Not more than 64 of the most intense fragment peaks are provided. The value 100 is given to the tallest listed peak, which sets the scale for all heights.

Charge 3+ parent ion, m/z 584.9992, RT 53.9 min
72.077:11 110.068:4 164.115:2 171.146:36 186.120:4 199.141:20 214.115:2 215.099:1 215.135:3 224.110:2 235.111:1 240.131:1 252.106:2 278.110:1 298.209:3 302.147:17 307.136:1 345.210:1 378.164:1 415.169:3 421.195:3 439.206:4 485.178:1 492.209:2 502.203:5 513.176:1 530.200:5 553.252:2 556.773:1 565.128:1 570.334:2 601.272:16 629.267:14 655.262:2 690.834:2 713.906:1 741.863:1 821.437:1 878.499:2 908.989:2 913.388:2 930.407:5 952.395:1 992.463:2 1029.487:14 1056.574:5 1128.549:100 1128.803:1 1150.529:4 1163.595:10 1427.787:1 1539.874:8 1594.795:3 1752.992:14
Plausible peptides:
* NVLIEKPIAGTLEEAR, 0.60
Ion assignments:
72.077 11 unassigned
110.068 4 unassigned
164.115 2 unassigned
171.146 36 unassigned
186.120 4 a_2
199.141 20 unassigned
214.115 2 b_2
215.099 1 unassigned
215.135 3 unassigned
224.110 2 unassigned
235.111 1 unassigned
240.131 1 unassigned
252.106 2 unassigned
278.110 1 unassigned
298.209 3 unassigned
302.147 17 unassigned
307.136 1 unassigned
345.210 1 unassigned
378.164 1 unassigned
415.169 3 unassigned
421.195 3 unassigned
439.206 4 unassigned
485.178 1 unassigned
492.209 2 unassigned
502.203 5 unassigned
513.176 1 unassigned
530.200 5 unassigned
553.252 2 unassigned
556.773 1 unassigned
565.128 1 unassigned
570.334 2 unassigned
601.272 16 unassigned
629.267 14 unassigned
655.262 2 unassigned
690.834 2 unassigned
713.906 1 y_13++
741.863 1 unassigned
821.437 1 unassigned
878.499 2 unassigned
908.989 2 unassigned
913.388 2 unassigned
930.407 5 unassigned
952.395 1 unassigned
992.463 2 unassigned
1029.487 14 unassigned
1056.574 5 y_10
1128.549 100 unassigned
1128.803 1 unassigned
1150.529 4 unassigned
1163.595 10 unassigned
1427.787 1 unassigned
1539.874 8 y_14
1594.795 3 unassigned
1752.992 14 p

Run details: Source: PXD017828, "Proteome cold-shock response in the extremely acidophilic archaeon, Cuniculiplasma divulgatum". Species: Cuniculiplasma divulgatum. The sample: strain: S5 (JCM 30642T); material: cells; medium: modified DSMZ medium 88. The peptides come from proteins digested with trypsin.